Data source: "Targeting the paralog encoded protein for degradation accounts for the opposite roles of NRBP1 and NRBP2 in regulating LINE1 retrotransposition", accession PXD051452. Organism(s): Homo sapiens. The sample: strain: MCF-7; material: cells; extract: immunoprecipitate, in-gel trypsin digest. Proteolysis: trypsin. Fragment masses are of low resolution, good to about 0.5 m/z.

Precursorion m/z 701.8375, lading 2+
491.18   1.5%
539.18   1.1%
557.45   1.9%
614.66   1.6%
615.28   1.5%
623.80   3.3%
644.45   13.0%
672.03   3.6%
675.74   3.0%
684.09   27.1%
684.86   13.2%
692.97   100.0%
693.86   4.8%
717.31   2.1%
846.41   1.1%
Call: DREREPEAASSR
Confidence: 0.90
Runners-up: none close
Modified residues: none | Formula: C54H91N21O23 | Precursor error: +0.6 ppm | Intensity explained: 64% | Backbone bonds with an ion: 2 of 11 | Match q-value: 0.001 | Species: Homo sapiens | Order not fixed by the main ion series: R2-E5, P6-R12
Marked peaks:
* 644.45 = y11++
* 692.97 = prec-H2O++
* 717.31 = y7